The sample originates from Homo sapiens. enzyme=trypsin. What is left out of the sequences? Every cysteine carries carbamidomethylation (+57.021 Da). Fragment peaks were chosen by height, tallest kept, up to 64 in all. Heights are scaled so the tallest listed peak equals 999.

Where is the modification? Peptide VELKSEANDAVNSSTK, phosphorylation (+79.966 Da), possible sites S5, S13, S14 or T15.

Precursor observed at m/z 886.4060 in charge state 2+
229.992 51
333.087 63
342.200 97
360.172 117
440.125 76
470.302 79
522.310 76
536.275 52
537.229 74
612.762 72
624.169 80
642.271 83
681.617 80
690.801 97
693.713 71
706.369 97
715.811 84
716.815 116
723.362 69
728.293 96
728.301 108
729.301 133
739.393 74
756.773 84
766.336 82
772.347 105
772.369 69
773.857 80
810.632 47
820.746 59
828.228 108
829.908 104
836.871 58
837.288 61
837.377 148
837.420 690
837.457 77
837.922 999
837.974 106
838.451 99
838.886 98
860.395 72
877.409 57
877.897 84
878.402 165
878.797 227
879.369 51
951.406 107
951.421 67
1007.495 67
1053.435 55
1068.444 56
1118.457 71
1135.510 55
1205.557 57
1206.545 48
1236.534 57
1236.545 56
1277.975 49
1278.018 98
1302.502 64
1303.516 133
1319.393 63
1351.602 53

The modification is on S5: VELKS[+79.9663]EANDAVNSSTK. When tested against y7 at 706.369, b6 at 766.336 and b7 at 837.377, the placement at S5 holds and the placement at S13 does not. With the modification on S5 there is a fit to y7 at 706.369, b6 at 766.336 and b7 at 837.377; with it on S14 there is not. Take y7 at 706.369, b6 at 766.336 and b7 at 837.377: this evidence fits S5 and not T15.

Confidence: very strong
Peak annotations: 342.200 b3, 470.302 b4, 536.275 y5, 706.369 y7, 715.811 y13²⁺, 723.362 y14-H3PO4²⁺, 739.393 b7-H3PO4, 766.336 b6, 772.347 y14²⁺, 836.871 y15²⁺, 837.377 b7, 837.420 precursor-H3PO4²⁺, 837.922 precursor-H3PO4²⁺ iso1, 877.409 precursor-H2O²⁺, 877.897 precursor-NH3²⁺, 878.402 precursor-NH3²⁺ iso1, 951.421 b8, 1135.510 y11, 1236.545 b11, 1302.502 y12